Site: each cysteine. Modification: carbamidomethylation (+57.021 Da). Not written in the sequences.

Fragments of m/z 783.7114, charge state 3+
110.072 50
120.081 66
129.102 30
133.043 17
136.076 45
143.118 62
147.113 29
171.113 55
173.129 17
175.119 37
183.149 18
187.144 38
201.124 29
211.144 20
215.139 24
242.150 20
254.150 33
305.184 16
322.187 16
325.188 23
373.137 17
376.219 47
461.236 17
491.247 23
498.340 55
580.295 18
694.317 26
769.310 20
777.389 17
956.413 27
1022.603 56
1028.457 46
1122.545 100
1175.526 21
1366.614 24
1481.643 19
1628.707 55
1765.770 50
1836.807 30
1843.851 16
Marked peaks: 147.113 -> y1, 461.236 -> y4, 769.310 -> b7, 129.102 -> y1-H2O, 201.124 -> y2-NH3, 110.072 -> Imm-H, 120.081 -> Imm-F
Sequences that fit:
1. HQSVSDDLFTSQESTLIDQAK (0.60)
2. GLATVIENEAHFQTEM[Oxidation]ANAGTK selected as M+1 (0.15)
Measured neutral mass: 2348.112 Da

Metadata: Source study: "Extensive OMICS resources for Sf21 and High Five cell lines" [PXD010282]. The study covers Spodoptera frugiperda and Trichoplusia ni. Proteins were subjected to digestion with trypsin. Processing: isotope clusters collapsed and converted to charge 1; other peaks left as measured.